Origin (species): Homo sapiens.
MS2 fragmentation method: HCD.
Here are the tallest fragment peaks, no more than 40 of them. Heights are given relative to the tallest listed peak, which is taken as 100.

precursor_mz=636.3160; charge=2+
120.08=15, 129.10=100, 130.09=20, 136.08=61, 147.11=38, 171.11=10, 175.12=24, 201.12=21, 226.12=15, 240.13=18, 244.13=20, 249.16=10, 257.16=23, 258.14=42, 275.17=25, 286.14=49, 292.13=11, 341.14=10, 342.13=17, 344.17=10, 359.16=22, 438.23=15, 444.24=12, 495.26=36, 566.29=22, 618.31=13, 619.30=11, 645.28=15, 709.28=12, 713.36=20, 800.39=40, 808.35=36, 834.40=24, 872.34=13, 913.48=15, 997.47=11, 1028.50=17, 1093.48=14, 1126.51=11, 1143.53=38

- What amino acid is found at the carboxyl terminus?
  K (lysine).

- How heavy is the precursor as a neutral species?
  The calculation (m/z − 1.00728) × 2 returns 1270.617 Da.

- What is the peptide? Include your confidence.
  KDDLSFAGYQK
Confidence: 0.99

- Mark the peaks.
  120.08 -> Imm-F | 129.10 -> y1-H2O | 130.09 -> y1-NH3 | 136.08 -> Imm-Y | 147.11 -> y1 | 201.12 -> int LS | 226.12 -> b2-H2O | 244.13 -> b2 | 257.16 -> y2-H2O | 258.14 -> y2-NH3 | 275.17 -> y2 | 292.13 -> int YQ | 341.14 -> b3-H2O | 342.13 -> b3-NH3 | 359.16 -> b3 | 438.23 -> y3 | 495.26 -> y4 | 566.29 -> y5 | 713.36 -> y6 | 800.39 -> y7 | 834.40 -> b8 | 913.48 -> y8 | 997.47 -> b9 | 1028.50 -> y9 | 1126.51 -> y10-NH3 | 1143.53 -> y10

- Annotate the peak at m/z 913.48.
  Peak at m/z 913.48, assigned y8: the last 8 residues (LSFAGYQK), charge 1+.

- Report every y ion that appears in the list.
  y1, y2, y3, y4, y5, y6, y7, y8, y9 and y10.

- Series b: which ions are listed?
  b2, b3, b8 and b9.

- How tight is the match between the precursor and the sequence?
  Taking 636.3170 as the calculated m/z, the error equals -1.5 ppm.